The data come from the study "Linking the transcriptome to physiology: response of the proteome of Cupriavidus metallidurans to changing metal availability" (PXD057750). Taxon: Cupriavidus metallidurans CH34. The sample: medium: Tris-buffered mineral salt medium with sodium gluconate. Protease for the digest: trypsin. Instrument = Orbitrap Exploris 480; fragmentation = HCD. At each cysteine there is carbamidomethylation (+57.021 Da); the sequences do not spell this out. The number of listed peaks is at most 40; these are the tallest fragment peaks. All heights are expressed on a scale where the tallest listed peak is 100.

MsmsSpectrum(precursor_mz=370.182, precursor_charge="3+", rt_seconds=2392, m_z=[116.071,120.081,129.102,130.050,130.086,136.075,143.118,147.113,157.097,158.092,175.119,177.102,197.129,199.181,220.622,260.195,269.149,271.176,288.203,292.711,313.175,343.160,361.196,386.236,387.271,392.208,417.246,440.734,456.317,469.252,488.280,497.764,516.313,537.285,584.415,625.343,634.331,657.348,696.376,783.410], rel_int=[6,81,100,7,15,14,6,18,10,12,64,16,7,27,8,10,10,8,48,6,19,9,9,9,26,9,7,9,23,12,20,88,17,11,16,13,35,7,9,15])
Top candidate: NFFYPHQR
Confidence in the match: 55%
Close rivals: MNHTAHELR (25%)
Observed mass: 1107.524 Da
Peak identities, taking the likeliest candidate: 120.081 -> immonium F, 175.119 -> y1, 136.075 -> immonium Y, 158.092 -> y1-NH3, 537.285 -> y4, 269.149 -> y4(2+), 220.622 -> y3(2+)
Likely interfering peptide: LLPSAHAIER (3+), giving 417.246 -> y3, 488.280 -> y4, 625.343 -> y5, 696.376 -> y6, 783.410 -> y7